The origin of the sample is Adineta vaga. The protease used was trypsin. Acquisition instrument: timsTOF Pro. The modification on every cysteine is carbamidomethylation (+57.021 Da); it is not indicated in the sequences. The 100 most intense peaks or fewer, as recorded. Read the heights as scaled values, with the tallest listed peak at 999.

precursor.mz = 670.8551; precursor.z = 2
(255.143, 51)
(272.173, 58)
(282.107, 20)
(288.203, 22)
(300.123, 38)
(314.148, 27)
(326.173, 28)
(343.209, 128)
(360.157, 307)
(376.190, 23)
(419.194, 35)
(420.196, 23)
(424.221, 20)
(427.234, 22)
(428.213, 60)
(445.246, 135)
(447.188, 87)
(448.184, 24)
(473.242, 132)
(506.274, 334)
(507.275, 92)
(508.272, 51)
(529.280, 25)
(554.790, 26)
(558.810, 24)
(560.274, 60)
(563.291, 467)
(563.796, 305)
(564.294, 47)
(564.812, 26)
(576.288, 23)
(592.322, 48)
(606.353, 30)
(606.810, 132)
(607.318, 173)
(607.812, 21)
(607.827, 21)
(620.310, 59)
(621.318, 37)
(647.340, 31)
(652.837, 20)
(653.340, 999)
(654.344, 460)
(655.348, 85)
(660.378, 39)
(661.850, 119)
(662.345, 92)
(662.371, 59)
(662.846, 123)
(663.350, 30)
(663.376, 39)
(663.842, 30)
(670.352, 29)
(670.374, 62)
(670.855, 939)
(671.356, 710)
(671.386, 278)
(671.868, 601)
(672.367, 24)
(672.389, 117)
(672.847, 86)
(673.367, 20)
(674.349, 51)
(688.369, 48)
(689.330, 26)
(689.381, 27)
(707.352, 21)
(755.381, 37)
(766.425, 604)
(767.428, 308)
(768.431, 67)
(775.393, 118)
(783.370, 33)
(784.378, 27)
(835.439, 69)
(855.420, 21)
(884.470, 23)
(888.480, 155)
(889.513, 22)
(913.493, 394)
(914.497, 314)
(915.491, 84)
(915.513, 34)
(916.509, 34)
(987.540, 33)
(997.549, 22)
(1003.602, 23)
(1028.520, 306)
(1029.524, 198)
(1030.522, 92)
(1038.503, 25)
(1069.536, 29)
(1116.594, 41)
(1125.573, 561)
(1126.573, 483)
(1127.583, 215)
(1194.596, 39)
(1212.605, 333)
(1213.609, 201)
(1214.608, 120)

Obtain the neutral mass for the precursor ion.
1339.696 Da, calculated as (m/z − 1.00728) × 2.

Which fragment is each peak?
m/z 272.173: y(2)
m/z 343.209: y(3)
m/z 506.274: y(4)
m/z 653.340: y(5)
m/z 766.425: y(6)
m/z 913.493: y(7)
m/z 1028.520: y(8)
m/z 1125.573: y(9)
m/z 563.291: y(9)^2+
m/z 1212.605: y(10)
m/z 606.810: y(10)^2+
m/z 428.213: b(4)
m/z 688.369: b(6)
m/z 835.439: b(7)
m/z 1069.536: b(9)
m/z 255.143: y(2)-NH3
m/z 1194.596: y(10)-H2O
m/z 661.850: p-H2O^2+
m/z 670.855: p^2+
m/z 360.157: internal PDF
m/z 376.190: internal DFI
m/z 424.221: internal IFY
m/z 447.188: internal SPDF
m/z 473.242: internal PDFI
m/z 620.310: internal PDFIF
m/z 783.370: internal PDFIFY
m/z 507.275: y(4) 13C
m/z 563.796: y(9)^2+ 13C
m/z 564.294: y(9)^2+ 13C2
m/z 621.318: internal PDFIF 13C
m/z 654.344: y(5) 13C
m/z 655.348: y(5) 13C2
m/z 671.356: p^2+ 13C
m/z 767.428: y(6) 13C
m/z 768.431: y(6) 13C2
m/z 784.378: internal PDFIFY 13C
m/z 914.497: y(7) 13C
m/z 1029.524: y(8) 13C
m/z 1030.522: y(8) 13C2
m/z 1126.573: y(9) 13C
m/z 1127.583: y(9) 13C2
m/z 1213.609: y(10) 13C
m/z 1214.608: y(10) 13C2

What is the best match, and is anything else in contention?
KSPDFIFYAPR
Match probability: 99%

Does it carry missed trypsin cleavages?
Missed cleavages: 1; C-terminal to K1.